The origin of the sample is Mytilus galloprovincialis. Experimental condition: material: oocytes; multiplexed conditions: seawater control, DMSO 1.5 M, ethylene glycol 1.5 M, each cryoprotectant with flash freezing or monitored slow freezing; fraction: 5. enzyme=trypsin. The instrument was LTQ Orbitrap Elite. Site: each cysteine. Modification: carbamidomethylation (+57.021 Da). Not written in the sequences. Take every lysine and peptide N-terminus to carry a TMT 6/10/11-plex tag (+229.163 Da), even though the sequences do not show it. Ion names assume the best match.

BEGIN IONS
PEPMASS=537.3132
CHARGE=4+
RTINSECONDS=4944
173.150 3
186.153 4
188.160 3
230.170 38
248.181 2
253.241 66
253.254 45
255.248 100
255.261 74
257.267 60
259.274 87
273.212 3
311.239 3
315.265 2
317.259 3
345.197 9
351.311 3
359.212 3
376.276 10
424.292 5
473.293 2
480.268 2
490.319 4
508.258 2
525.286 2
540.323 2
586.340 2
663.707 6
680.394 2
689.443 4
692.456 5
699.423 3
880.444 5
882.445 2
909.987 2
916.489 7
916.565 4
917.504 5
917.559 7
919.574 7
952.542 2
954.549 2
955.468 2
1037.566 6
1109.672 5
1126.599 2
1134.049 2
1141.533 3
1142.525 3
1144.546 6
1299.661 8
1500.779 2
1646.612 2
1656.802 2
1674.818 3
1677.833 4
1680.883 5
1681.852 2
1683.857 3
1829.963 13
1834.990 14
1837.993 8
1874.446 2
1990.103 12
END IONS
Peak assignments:
230.170,cleaved tag
376.276,y1
345.197,b1
1299.661,b7
1037.566,b5
1109.672,y5
424.292,y3++
490.319,y2
508.258,b2
480.268,a2
473.293,y2-NH3
Likeliest peptide: DYKGDFDKNK
Confidence in the match: 90%
Alternative assignments: -
Mods: only the fixed ones
Chemical formula: C86[13C]16H160N18[15N]4O27
Calculated monoisotopic mass: 2145.2241 Da
Precursor error: -0.2 ppm
Cleavages seen: 6 of 9
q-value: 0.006
Neutral mass: 2145.224 Da
Residues whose order the peaks leave open: K3-D5, F6-D7